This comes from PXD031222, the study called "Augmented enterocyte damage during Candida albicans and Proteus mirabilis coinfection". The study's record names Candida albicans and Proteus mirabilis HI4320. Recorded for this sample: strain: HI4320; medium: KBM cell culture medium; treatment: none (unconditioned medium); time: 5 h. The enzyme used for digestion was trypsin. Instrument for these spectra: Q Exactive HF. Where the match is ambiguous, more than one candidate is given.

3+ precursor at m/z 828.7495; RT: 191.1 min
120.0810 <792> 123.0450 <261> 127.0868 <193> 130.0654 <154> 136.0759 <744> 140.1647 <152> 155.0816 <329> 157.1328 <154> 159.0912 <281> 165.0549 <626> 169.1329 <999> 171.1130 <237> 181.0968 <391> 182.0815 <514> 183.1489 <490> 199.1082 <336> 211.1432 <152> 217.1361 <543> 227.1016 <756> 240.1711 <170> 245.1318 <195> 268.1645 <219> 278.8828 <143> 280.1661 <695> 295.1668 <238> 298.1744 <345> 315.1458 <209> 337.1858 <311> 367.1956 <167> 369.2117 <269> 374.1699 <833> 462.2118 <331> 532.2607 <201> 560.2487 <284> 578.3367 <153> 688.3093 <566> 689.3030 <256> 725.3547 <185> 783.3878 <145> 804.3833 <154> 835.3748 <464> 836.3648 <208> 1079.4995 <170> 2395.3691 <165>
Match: LMPEFWQFPTVSMGLGPLSAIY, probability 0.60
Precursor neutral mass: 2483.227 Da
Peak identities: 374.17 [int. PEF] | 120.08 [F immonium] | 136.08 [Y immonium] | 280.17 [int. PTV-H2O] | 688.31 [int. PEFWQ] | 217.14 [a2] | 182.08 [y1] | 835.37 [int. PEFWQF] | 298.17 [int. PTV] | 462.21 [int. FWQ] | 560.25 [int. PEFW] | 159.09 [W immonium] | 369.21 [int. PLSA] | 295.17 [y2] | 268.16 [int. LGP] | 245.13 [b2] | 1079.50 [b8] | 804.38 [b6]